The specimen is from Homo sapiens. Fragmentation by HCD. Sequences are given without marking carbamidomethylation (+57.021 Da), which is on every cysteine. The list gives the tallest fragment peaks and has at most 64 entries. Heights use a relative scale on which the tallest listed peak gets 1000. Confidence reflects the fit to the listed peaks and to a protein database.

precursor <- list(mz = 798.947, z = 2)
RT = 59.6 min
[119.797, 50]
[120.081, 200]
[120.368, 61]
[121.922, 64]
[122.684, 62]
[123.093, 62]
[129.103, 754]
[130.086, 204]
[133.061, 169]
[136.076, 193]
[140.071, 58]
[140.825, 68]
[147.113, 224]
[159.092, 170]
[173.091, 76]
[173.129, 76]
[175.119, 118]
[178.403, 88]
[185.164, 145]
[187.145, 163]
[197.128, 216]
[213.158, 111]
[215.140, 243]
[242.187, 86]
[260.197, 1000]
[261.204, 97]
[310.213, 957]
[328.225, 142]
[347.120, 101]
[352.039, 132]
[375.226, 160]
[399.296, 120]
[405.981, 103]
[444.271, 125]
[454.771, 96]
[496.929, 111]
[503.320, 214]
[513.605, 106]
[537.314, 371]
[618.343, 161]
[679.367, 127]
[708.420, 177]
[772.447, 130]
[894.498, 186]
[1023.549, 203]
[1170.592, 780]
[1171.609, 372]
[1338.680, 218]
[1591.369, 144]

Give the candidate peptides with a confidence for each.
LTLVFEYLDKDLK - high, 99%

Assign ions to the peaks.
  260.20 y2
  310.21 b3-H2O
  129.10 y1-H2O
  215.14 b2
  147.11 y1
  197.13 b2-H2O
  503.32 y4
  130.09 y1-NH3
  1023.55 y8
  120.08 imm(F)
  136.08 imm(Y)
  894.50 y7
  187.15 a2
  618.34 y5
  375.23 y3
  185.16 internal LV-CO
  328.23 b3
  213.16 internal LV
  242.19 y2-H2O

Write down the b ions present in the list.
b2 and b3.

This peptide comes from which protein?
Cyclin-dependent kinase 16 (CDK16, Q00536), residues 236 to 248 (other genes whose proteins hold it: 1).

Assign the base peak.
You are looking at y2 at m/z 260.197, which corresponds to the last 2 residues (LK), charge 1+.

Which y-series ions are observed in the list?
y1, y2, y3, y4, y5, y7 and y8.